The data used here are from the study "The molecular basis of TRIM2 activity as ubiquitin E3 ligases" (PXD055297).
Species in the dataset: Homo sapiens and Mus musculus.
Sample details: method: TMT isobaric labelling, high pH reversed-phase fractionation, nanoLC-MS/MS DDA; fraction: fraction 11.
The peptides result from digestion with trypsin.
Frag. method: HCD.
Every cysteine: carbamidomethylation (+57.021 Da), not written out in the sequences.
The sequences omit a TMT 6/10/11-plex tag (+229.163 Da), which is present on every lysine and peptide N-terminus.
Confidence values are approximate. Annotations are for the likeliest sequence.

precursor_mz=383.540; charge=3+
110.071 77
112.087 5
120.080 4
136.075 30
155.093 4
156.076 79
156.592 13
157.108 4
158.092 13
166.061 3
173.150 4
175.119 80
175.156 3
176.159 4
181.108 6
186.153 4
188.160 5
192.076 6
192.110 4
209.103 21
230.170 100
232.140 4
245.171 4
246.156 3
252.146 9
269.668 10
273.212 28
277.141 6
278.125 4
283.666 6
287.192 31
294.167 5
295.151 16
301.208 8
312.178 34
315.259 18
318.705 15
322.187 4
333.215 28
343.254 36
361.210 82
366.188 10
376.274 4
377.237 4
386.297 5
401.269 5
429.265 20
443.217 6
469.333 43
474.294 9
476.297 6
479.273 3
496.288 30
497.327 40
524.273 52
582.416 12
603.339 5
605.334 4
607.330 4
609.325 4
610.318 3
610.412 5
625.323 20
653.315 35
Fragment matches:
mz,ion
175.119,y1 +R
312.178,y2 +H
156.592,y2 2+
192.110,y3 2+ +A
361.210,b1 +M
524.273,b2 +Y
653.315,b3 +E
157.108,y1-H2O
158.092,y1-NH3
294.167,y2-H2O
295.151,y2-NH3
366.188,y3-NH3
479.273,y4-NH3
607.330,y5-H2O
333.215,a1
625.323,a3
181.108,int AH-CO
209.103,int AH
322.187,int LAH
110.071,imm H
112.087,imm R-NH3
136.075,imm Y
230.170,cleaved tag
Peptide call: MYELAHR (prob. 95%)
Elemental formula: C48[13C]4H82N13[15N]O13S; Monoisotopic mass: 1147.6011 Da; Bond coverage: 6 of 6; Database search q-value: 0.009; Protein match: mRNA export factor GLE1 (Gle1, Q8R322); Protein positions: 136-142; Species: Mus musculus; Measured neutral mass: 1147.598 Da; Order taken from the database: none